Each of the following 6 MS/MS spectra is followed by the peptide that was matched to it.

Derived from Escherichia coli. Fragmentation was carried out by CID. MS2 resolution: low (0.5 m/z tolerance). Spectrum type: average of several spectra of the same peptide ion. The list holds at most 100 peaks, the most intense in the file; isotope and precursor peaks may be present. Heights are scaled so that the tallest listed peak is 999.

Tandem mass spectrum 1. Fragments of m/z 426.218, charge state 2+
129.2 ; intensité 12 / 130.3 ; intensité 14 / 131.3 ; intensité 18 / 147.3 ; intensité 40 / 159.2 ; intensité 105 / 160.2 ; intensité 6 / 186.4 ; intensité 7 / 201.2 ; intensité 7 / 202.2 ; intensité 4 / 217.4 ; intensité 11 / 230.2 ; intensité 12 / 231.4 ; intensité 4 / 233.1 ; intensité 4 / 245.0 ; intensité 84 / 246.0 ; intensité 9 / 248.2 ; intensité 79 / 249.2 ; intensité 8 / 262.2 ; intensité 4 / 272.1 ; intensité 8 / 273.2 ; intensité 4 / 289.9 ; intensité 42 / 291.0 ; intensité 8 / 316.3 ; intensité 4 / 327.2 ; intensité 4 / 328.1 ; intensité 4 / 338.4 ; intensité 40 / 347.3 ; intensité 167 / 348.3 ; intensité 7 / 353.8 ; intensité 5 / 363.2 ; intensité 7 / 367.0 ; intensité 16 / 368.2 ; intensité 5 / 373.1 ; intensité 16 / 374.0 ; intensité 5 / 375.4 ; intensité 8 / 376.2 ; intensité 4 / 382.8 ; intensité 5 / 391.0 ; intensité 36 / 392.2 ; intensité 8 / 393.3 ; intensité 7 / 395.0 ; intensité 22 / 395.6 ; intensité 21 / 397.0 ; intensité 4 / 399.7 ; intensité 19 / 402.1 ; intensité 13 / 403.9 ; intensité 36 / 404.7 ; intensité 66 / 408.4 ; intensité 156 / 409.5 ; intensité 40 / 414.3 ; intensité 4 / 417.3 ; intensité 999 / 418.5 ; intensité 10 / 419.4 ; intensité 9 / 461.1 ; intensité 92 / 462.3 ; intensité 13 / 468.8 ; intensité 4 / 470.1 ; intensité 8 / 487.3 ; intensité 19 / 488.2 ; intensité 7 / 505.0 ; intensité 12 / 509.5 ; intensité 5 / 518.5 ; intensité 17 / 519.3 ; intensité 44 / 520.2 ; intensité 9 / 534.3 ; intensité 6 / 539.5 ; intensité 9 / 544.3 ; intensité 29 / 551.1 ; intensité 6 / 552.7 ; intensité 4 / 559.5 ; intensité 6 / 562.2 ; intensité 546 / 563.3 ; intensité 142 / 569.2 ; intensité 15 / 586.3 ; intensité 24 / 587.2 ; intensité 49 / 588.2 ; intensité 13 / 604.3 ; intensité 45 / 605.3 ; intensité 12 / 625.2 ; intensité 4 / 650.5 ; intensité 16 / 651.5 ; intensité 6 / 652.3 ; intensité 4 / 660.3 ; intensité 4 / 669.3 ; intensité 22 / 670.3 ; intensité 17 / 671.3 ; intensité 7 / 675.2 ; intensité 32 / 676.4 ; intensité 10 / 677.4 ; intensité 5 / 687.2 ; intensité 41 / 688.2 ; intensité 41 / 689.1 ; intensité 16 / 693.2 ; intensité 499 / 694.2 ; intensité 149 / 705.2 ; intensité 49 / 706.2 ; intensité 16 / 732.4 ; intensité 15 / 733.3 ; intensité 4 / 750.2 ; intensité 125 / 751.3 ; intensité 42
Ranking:
1) TGMTNVTK: 0.99
Residues whose order the peaks leave open: N5-V6
Annotated peaks: {"417.3": "parent-H2O²⁺", "562.2": "y5", "693.2": "y6", "347.3": "y3 or y6²⁺", "694.2": "y6 iso1", "563.3": "y5 iso1", "750.2": "y7", "159.2": "b2", "461.1": "y4", "248.2": "y2", "587.2": "b6-NH3", "705.2": "b7", "604.3": "b6", "751.3": "y7 iso1", "289.9": "b3", "687.2": "b7-H2O", "391.0": "b4", "675.2": "y6-H2O", "544.3": "y5-H2O", "586.3": "b6-H2O", "706.2": "b7 iso1", "588.2": "b6-NH3 iso1", "462.3": "y4 iso1", "605.3": "b6 iso1"}

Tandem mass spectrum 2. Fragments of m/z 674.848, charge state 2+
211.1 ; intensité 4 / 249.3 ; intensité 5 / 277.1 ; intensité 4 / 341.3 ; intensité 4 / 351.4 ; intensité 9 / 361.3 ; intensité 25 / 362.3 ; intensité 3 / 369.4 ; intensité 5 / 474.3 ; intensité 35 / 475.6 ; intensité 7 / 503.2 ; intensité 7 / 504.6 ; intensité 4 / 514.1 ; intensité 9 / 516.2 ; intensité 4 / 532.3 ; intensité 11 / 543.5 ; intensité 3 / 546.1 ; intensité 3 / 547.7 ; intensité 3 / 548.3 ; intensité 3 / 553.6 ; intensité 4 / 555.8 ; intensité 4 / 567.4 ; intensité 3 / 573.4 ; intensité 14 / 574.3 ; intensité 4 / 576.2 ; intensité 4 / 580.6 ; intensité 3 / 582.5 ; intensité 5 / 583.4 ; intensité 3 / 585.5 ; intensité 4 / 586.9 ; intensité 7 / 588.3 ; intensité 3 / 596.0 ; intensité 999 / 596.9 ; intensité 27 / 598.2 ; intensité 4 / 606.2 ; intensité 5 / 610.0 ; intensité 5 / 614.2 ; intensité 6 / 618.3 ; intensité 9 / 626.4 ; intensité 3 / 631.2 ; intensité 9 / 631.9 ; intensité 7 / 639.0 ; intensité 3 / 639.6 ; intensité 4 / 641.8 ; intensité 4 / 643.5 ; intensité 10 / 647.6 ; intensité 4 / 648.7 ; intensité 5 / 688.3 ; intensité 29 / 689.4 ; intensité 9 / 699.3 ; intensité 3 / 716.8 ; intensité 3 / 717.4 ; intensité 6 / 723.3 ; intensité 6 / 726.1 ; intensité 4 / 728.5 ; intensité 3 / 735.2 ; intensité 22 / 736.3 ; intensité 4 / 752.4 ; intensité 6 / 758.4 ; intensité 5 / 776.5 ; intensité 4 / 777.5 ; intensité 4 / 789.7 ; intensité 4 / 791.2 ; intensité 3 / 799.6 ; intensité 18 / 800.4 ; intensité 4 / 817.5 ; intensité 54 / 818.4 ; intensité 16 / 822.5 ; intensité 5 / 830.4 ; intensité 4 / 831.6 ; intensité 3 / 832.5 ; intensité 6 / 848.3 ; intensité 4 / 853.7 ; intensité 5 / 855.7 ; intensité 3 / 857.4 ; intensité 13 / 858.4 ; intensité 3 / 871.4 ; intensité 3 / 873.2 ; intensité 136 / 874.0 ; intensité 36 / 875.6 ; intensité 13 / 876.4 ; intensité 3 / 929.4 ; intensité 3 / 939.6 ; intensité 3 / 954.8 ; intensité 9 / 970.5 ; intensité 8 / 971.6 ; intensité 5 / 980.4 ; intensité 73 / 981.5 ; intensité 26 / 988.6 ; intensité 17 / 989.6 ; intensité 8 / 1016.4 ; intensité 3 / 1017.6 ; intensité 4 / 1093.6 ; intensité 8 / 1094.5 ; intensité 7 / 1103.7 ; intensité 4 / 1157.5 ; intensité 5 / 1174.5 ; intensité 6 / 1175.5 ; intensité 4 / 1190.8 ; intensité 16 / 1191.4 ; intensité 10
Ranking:
1) SAPLYEDVIWR: 0.99
Residues whose order the peaks leave open: S1-A2, P3-L4, D7-V8, W10-R11
Annotated peaks: {"596.0": "y9²⁺", "980.4": "y7", "817.5": "y6", "474.3": "y3", "688.3": "y5", "981.5": "y7 iso1", "361.3": "y2", "818.4": "y6 iso1", "689.4": "y5 iso1", "362.3": "y2 iso1"}

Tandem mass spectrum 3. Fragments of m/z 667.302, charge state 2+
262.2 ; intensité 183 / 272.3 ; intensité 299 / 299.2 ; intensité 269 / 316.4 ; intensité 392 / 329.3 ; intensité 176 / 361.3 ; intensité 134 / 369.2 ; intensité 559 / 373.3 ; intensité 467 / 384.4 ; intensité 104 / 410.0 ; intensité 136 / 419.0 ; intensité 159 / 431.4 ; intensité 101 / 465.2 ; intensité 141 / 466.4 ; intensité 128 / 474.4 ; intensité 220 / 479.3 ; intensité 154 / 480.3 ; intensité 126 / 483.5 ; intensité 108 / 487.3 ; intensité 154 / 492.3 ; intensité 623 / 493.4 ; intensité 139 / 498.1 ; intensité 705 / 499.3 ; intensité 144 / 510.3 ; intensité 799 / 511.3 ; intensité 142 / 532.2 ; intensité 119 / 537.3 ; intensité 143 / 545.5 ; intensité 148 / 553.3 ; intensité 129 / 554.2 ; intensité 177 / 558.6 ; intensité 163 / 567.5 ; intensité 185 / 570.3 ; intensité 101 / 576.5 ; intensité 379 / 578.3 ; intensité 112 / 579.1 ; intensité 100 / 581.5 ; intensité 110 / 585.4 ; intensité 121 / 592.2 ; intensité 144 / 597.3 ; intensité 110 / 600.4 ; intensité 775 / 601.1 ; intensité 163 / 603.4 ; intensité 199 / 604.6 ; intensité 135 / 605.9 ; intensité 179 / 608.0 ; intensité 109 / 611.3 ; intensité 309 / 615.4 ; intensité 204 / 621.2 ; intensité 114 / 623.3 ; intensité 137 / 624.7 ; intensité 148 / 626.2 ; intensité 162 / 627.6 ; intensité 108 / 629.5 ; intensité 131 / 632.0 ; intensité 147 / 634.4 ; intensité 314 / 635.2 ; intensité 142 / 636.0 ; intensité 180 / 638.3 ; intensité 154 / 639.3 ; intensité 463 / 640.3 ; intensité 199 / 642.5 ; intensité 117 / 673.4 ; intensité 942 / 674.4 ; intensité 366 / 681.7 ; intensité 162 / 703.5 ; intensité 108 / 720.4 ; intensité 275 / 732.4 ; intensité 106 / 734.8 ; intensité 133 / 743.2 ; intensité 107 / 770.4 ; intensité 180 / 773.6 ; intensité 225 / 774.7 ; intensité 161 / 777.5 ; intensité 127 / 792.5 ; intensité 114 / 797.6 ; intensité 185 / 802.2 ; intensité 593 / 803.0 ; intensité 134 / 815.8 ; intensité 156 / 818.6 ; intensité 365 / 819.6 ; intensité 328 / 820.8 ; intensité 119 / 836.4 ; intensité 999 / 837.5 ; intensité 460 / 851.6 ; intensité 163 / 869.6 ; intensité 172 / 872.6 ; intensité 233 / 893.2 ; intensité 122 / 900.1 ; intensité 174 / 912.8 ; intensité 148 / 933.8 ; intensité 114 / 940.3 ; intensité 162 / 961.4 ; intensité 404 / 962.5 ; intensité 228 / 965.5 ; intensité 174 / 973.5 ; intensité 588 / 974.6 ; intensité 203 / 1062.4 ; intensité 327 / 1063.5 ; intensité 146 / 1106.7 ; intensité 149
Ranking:
1) Q[Gln->pyro-Glu]AWEYYHTPR: 0.99
Residues whose order the peaks leave open: Q1-A2, P9-R10
Annotated peaks: {"836.4": "y6", "673.4": "y5", "510.3": "y4", "498.1": "b4", "369.2": "b3", "373.3": "y3", "837.5": "y6 iso1", "961.4": "b7", "576.5": "y8²⁺", "674.4": "y5 iso1", "1062.4": "b8", "272.3": "y2", "962.5": "b7 iso1", "965.5": "y7", "1063.5": "b8 iso1", "499.3": "b4 iso1", "511.3": "y4 iso1"}

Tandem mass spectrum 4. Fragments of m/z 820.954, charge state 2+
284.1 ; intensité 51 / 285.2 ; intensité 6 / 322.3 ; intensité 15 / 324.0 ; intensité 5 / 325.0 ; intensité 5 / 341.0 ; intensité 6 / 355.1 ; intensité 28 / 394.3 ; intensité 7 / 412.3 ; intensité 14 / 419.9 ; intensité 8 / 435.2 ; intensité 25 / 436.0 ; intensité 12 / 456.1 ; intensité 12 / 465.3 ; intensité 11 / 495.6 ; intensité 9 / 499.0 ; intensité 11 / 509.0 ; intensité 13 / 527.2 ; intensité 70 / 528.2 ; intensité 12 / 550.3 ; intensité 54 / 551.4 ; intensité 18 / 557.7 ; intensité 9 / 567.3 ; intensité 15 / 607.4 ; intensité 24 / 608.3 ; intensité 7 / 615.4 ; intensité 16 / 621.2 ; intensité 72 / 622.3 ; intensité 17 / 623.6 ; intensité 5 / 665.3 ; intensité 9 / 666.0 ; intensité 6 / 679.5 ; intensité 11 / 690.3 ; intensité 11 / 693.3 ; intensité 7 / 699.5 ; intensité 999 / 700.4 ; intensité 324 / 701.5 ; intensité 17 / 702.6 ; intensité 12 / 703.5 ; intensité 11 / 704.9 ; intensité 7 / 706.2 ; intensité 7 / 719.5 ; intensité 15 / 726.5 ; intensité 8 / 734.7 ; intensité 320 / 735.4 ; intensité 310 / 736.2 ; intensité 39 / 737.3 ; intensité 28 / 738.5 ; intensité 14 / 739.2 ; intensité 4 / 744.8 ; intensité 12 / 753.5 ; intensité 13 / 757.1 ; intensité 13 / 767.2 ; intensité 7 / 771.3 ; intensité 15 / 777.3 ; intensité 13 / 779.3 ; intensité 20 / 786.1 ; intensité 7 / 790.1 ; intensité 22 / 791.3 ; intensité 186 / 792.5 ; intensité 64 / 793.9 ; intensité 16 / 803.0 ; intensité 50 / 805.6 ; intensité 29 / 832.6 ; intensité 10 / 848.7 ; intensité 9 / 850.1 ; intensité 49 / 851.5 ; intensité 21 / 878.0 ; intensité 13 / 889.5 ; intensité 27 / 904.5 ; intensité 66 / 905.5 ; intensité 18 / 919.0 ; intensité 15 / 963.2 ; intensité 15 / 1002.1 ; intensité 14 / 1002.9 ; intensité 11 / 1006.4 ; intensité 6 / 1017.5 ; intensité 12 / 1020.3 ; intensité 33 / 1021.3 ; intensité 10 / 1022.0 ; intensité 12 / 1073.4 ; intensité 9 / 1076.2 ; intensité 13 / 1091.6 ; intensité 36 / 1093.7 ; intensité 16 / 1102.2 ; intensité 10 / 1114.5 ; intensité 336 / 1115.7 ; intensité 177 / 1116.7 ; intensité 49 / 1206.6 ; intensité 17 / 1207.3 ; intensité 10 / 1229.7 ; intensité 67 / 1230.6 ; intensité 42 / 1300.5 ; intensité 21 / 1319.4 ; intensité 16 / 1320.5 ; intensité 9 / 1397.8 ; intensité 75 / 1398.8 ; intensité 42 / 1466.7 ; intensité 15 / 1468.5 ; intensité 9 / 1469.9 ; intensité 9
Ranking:
1) TAAPADPILGLADLFR: 0.99
Residues whose order the peaks leave open: T1-A2, P7-I8, G10-L11, L14-R16
Annotated peaks: {"699.5": "y13²⁺", "1114.5": "y10", "735.4": "y14²⁺", "791.3": "y7", "1115.7": "y10 iso1", "1397.8": "y13", "621.2": "y5", "527.2": "b6", "1229.7": "y11", "904.5": "y8", "550.3": "y4", "1398.8": "y13 iso1", "1230.6": "y11 iso1", "1091.6": "b12", "889.5": "b10-H2O", "435.2": "y3", "1300.5": "y12", "905.5": "y8 iso1", "551.4": "y4 iso1", "622.3": "y5 iso1", "528.2": "b6 iso1"}

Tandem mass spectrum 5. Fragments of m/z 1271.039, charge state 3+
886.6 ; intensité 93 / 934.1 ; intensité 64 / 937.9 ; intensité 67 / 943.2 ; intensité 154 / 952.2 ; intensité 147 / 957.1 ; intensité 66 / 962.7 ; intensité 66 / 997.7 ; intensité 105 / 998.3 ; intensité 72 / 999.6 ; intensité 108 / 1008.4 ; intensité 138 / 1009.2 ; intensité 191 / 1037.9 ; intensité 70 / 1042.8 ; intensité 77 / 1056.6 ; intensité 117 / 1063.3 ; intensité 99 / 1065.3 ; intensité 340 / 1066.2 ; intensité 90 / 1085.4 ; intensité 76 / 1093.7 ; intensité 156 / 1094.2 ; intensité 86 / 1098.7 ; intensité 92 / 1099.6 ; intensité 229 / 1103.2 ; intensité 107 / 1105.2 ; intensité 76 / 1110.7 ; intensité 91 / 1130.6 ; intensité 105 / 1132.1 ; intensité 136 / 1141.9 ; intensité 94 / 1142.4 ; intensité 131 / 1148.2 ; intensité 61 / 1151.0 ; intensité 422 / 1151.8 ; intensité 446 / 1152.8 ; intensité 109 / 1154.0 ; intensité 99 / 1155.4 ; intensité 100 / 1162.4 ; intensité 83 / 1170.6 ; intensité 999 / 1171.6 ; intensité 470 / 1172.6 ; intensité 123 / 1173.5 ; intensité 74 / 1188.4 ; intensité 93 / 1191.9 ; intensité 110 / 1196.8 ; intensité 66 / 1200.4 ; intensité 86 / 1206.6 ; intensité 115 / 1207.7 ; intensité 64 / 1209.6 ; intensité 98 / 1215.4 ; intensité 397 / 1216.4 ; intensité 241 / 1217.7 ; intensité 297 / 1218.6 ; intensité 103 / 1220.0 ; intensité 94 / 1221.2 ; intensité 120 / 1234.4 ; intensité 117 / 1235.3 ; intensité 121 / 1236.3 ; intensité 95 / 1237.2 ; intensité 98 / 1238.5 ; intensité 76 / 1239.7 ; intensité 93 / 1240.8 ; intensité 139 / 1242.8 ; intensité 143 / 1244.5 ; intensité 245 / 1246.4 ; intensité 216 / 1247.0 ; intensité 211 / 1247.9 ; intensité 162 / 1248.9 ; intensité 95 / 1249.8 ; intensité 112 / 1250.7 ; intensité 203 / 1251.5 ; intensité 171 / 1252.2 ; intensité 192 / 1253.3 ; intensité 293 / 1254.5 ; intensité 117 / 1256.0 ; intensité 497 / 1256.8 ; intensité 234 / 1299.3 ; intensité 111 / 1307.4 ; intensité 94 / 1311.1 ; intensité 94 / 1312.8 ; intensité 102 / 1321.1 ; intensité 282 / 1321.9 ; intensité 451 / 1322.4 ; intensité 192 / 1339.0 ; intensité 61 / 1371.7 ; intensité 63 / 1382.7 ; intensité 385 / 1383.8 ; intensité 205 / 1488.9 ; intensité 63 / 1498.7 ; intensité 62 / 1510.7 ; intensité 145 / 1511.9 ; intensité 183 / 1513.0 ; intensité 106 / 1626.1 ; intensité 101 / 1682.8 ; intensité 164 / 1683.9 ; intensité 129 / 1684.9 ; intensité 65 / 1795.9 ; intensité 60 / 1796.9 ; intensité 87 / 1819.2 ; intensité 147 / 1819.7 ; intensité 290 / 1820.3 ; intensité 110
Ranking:
1) WGASDVHFVRPVHTVTLLLGDKVIPATILGIQSDR: 0.90
Residues whose order the peaks leave open: W1-R10, P11-H13, T14-L17, V23-I24, P25-D34
Annotated peaks: {"1170.6": "y11", "1171.6": "y11 iso1", "1151.0": "b21²⁺", "1215.4": "b22²⁺", "1382.7": "y13", "1065.3": "b19²⁺ or b30³⁺", "1321.1": "b24²⁺", "1383.8": "y13 iso1", "1682.8": "y16", "1093.7": "b20²⁺", "952.2": "b17²⁺", "1819.2": "b34²⁺", "1510.7": "y14", "1683.9": "y16 iso1", "1155.4": "b10", "1162.4": "y22²⁺", "1488.9": "b13", "1795.9": "y17"}

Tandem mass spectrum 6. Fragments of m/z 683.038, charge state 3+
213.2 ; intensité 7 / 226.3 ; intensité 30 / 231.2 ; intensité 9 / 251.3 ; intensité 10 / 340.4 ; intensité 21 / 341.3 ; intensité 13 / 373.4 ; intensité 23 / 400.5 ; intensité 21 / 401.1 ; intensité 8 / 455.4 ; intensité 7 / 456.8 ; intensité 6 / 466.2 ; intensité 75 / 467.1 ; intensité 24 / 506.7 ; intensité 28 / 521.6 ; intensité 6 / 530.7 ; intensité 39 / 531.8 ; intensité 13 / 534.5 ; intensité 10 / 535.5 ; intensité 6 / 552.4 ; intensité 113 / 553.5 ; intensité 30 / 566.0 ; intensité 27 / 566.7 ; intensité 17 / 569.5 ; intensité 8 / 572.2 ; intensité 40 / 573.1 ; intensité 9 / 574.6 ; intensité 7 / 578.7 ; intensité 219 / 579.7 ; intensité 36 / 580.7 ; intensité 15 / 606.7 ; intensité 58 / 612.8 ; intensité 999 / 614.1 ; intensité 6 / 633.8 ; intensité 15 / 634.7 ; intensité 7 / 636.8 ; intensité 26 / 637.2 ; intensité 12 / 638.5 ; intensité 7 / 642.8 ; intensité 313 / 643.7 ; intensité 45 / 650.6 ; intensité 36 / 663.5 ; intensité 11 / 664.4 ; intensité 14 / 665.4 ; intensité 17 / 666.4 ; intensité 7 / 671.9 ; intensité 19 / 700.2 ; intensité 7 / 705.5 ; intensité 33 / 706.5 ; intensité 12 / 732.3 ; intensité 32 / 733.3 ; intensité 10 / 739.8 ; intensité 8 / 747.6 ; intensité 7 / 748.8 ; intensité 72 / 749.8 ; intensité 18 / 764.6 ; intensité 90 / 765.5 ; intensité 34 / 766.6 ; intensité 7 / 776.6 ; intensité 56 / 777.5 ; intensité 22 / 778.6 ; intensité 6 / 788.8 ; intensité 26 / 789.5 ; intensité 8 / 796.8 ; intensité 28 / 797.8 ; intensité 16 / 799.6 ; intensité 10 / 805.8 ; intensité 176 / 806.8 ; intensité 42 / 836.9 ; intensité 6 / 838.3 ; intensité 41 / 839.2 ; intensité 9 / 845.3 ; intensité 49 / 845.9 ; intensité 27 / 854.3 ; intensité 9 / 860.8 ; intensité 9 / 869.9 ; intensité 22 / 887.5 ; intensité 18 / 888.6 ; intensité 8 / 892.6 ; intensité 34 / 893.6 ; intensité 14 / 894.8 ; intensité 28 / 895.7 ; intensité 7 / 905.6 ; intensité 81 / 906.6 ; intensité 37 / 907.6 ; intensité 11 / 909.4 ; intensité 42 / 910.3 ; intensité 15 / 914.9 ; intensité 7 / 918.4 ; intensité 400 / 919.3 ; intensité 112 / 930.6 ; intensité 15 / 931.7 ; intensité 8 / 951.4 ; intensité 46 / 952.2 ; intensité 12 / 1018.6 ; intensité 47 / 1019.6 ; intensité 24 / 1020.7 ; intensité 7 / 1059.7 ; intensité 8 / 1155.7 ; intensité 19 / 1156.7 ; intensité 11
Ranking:
1) VLPKNPDKHLEAGC[Carbamidomethyl]DLLK: 0.99
Residues whose order the peaks leave open: V1-L2, P3-K4, P6-D7, G13-D15
Annotated peaks: {"612.8": "y16³⁺", "918.4": "y16²⁺", "642.8": "y11²⁺", "578.7": "y10²⁺", "805.8": "y14²⁺", "552.4": "b5", "764.6": "b7", "905.6": "y8", "748.8": "y13²⁺", "776.6": "y7", "1018.6": "y9", "951.4": "b17²⁺", "838.3": "b15²⁺", "572.2": "b10²⁺", "906.6": "y8 iso1", "765.5": "b7 iso1", "892.6": "b8", "705.5": "y6", "553.5": "b5 iso1", "894.8": "b16²⁺", "1019.6": "y9 iso1", "373.4": "y3", "777.5": "y7 iso1", "893.6": "b8 iso1", "706.5": "y6 iso1"}